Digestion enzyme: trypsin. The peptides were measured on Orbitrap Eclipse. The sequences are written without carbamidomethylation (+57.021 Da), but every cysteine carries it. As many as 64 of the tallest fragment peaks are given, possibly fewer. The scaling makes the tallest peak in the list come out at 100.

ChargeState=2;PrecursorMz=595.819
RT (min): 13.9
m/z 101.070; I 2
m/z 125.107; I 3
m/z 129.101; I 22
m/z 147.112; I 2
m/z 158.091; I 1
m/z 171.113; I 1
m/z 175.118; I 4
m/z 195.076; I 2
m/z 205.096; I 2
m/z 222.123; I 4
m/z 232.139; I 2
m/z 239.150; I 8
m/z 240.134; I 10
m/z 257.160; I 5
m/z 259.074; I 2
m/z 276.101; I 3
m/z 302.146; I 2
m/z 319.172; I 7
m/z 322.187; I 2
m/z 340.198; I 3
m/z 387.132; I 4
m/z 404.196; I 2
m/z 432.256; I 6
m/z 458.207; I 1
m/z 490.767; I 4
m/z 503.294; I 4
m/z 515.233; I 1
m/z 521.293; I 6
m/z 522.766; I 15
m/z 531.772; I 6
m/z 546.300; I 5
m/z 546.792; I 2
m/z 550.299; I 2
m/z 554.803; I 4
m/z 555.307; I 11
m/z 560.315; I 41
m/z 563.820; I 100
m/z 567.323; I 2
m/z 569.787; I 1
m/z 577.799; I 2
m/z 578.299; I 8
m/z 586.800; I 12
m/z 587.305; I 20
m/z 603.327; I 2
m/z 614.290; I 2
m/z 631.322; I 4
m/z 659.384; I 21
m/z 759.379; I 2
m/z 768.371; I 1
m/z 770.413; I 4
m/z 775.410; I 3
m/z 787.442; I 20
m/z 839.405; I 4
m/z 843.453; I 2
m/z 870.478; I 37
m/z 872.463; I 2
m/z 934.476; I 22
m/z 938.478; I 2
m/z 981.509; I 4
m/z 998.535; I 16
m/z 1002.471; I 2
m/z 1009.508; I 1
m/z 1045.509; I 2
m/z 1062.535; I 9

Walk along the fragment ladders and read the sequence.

Precursor (2+) at m/z 595.819: neutral mass 1189.623 Da.

y series, C-terminal residue first, counted from water plus a proton (19.018):
y1 175.118: +156.100 = R
y2 232.139: +57.021 = G
y3 319.172: +87.033 = S
y4 432.256: +113.084 = L/I
y5 503.294: +71.038 = A
y6 560.315: +57.021 = G
y7 659.384: +99.069 = V
y8 787.442: +128.058 = Q
y9 934.476: +147.034 = M(+15.99)
y10 1062.535: +128.059 = Q
Gap between the last y ion and the whole peptide (MH+): 128.10 = K

b ladder (N-terminus first), start = proton (1.007):
b2 257.160: +256.153 = a gap that fits K + Q (order open)
b3 404.196: +147.036 = M(+15.99)
b5 631.322: +227.126 = a gap that fits A + R, or L/I + N, or Q + V (order open)
b 759.379: +128.057 = a gap that fits Q, or A + G (order open)
b 872.463: +113.084 = L/I
Between the last b ion and the whole peptide (MH+ - H2O): 300.16 = an unresolved gap

The sequence assigned to this spectrum is KQM[+15.9949]QVGALSGR, and its computed mass is 1189.624 Da. The mass differences alone cannot distinguish L from I.

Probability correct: 99%
Ions assigned:
563.820  parent-CH4SO^2+
560.315  y6
870.478  y9-CH4SO
934.476  y9
659.384  y7
587.305  parent-NH3^2+
787.442  y8
998.535  y10-CH4SO
522.766  y10-H2O^2+
240.134  b2-NH3
1062.535  y10
239.150  b2-H2O
319.172  y3
531.772  y10^2+
432.256  y4
257.160  b2
503.294  y5
631.322  b5
770.413  y8-NH3
175.118  y1
276.101  internal QM[+15.9949]
340.198  b3-CH4SO
302.146  y3-NH3
232.139  y2
1045.509  y10-NH3
567.323  b5-CH4SO
614.290  b5-NH3
404.196  b3
872.463  b8
603.327  a5
759.379  b7
101.070  Imm-Q
158.091  y1-NH3
515.233  b4-NH3